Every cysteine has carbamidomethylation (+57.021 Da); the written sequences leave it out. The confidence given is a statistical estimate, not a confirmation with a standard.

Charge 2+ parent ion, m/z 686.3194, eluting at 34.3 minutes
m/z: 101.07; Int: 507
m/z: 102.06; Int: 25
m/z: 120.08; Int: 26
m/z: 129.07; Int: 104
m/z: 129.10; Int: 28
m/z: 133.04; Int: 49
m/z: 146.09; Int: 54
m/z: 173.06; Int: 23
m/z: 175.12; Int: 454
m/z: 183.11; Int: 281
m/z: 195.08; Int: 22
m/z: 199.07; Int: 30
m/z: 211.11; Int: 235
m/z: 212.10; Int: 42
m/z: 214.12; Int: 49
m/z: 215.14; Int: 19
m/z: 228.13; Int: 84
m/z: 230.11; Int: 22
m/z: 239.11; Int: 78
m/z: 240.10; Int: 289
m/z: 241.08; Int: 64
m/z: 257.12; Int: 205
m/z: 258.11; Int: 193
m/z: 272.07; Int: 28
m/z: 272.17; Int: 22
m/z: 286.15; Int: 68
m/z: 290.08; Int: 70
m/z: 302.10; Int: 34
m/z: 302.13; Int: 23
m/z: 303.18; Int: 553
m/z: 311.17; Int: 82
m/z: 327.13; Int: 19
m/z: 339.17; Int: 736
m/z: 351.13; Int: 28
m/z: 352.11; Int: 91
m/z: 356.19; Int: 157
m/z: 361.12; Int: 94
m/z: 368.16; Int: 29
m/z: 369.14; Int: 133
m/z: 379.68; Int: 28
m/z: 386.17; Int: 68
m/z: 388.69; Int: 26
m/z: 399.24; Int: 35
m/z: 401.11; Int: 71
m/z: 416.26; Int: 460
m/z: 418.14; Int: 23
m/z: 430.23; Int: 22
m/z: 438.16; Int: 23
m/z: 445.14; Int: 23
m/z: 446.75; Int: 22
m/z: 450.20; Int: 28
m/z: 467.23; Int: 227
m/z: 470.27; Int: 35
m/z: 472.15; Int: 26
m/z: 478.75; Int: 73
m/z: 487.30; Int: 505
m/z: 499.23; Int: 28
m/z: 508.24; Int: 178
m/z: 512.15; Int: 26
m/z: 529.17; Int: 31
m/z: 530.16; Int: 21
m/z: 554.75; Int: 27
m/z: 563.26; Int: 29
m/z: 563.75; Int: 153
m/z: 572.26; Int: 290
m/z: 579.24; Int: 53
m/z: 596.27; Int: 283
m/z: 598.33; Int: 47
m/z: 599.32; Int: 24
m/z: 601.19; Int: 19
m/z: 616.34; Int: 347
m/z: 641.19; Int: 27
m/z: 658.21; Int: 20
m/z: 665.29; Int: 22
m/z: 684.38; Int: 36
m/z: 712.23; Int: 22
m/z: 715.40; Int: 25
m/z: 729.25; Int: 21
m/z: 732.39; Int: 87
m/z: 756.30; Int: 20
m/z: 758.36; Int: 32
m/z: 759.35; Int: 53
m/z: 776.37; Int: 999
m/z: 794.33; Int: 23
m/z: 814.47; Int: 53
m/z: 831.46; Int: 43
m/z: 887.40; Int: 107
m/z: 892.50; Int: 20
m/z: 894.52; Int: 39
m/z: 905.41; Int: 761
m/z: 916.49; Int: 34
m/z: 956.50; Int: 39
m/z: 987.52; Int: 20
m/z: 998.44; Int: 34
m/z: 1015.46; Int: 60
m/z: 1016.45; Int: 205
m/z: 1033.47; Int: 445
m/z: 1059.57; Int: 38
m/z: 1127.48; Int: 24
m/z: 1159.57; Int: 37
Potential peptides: {"[Gln->pyro-Glu]-QVQQECEALQR": 0.99}
Formula: C55H90N18O21S | Calculated mass: 1370.6249 Da | Precursor mass error: -0.4 ppm | Explained intensity: 81% | Cleavages seen: 9 of 10 | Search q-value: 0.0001 | Protein: Slr0848 protein (slr0848, Q55436) | Protein positions: 138-148 | Taxon: Synechocystis sp. | Neutral mass: 1370.624 Da
Ion assignments: {"y1": 175.12, "y2": 303.18, "y3": 416.26, "y4": 487.30, "y5": 616.34, "y6": 776.37, "y6^2": 388.69, "y7": 905.41, "y8": 1033.47, "b2": 211.11, "b3": 339.17, "b4": 467.23, "b5": 596.27, "b6": 756.30, "y2-17": 286.15, "y3-17": 399.24, "y4-17": 470.27, "y5-18": 598.33, "y6-18": 758.36, "y6-17": 759.35, "y6-18^2": 379.68, "y7-18": 887.40, "y8-18": 1015.46, "y8-17": 1016.45, "y8-18^2": 508.24, "y9-18^2": 572.26, "b4-17": 450.20, "b5-17": 579.24, "a2": 183.11, "a3": 311.17, "internal-VQ": 228.13, "internal-QE-28": 230.11, "internal-QE-18": 240.10, "internal-QQ": 257.12, "internal-QE": 258.11, "internal-EC-18": 272.07, "internal-EC": 290.08, "internal-VQQ": 356.19, "internal-CEA": 361.12, "internal-QQE-18": 368.16, "internal-QQE": 386.17, "internal-QEC": 418.14, "immonium Q": 101.07, "immonium E": 102.06, "immonium C(cam)": 133.04}

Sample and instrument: The sample under study is from Synechocystis sp. PCC 6803 substr. GT-I. Recorded for this sample: strain: PCC 6803 substrain GT-I; material: cells; medium: BG-11; setting: turbidostat photobioreactor, artificial day-night light regime, 7% CO2. Peptides were generated by digestion with trypsin. Fragmentation by HCD; spectra measured on Q Exactive HF.